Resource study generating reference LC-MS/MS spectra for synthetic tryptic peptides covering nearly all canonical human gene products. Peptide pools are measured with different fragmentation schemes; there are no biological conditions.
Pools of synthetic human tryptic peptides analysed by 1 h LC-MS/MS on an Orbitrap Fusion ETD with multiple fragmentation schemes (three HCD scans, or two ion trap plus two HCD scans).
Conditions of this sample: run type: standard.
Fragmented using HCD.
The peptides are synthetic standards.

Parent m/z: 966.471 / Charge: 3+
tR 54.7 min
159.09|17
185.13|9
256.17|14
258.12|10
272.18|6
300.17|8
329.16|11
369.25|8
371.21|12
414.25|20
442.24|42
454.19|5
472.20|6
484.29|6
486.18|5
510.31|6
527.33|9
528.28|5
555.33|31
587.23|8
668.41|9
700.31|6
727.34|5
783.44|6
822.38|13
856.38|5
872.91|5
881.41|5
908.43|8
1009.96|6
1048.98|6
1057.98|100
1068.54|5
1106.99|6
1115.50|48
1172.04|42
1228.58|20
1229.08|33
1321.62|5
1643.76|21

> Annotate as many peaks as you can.
mz,ion
727.34,y5
856.38,y6
1068.54,y8
1643.76,y13
822.38,y13²⁺
872.91,y14²⁺
908.43,y15²⁺
1057.98,y18²⁺
1115.50,y19²⁺
1172.04,y20²⁺
1228.58,y21²⁺
1321.62,y22²⁺
881.41,y22³⁺
185.13,b2
256.17,b3
442.24,b4
555.33,b5
668.41,b6
783.44,b7
1048.98,y18-H2O²⁺
1106.99,y19-NH3²⁺
414.25,a4
527.33,a5
258.12,int AW
272.18,int WL-CO
300.17,int WL
329.16,int AAW
371.21,int AWL
472.20,int PSDAT
484.29,int AWLI
528.28,int WLID
159.09,immonium W
1229.08,y21²⁺ isotope

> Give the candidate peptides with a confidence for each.
IAAWLIDPSDATPSFEDLVEKYC(+57.02)EK
Conf.: 99%